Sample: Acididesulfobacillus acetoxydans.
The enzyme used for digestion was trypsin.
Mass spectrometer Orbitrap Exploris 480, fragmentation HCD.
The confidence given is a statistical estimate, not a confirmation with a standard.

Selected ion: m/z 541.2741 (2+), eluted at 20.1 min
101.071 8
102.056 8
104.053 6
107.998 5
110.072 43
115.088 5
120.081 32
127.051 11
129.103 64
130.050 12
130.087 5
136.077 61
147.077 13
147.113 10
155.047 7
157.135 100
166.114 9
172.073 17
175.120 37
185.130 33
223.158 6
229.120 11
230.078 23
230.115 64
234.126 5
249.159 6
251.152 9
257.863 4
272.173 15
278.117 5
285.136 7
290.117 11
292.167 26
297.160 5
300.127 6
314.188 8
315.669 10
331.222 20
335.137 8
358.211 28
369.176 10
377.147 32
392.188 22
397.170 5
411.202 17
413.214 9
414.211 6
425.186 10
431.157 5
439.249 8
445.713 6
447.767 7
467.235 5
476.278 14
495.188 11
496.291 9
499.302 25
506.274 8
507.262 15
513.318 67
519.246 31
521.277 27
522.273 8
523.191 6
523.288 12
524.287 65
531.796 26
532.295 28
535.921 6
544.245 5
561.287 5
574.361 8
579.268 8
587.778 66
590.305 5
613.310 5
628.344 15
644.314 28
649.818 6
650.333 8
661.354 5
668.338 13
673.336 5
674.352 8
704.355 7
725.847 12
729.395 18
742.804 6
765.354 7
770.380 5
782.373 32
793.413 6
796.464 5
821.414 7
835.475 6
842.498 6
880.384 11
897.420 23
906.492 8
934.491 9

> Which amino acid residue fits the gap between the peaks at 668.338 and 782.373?
Observed difference: 114.035. Matching residue: asparagine (N). Residue mass: 114.043.

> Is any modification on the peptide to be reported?
Modifications to report: none.

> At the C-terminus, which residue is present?
Asparagine, i.e. N.

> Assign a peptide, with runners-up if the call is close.
1. ALDNFYKPN (99%)

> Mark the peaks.
120.08	immonium F
136.08	immonium Y
157.14	a2
185.13	b2
230.12	y2
358.21	y3
377.15	int(DNF)
397.17	b4-NH3
425.19	int(NFY)
521.28	y4
544.25	b5-NH3
668.34	y5
765.35	y6-NH3
782.37	y6
880.38	y7-NH3
897.42	y7

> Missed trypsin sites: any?
Count: 0.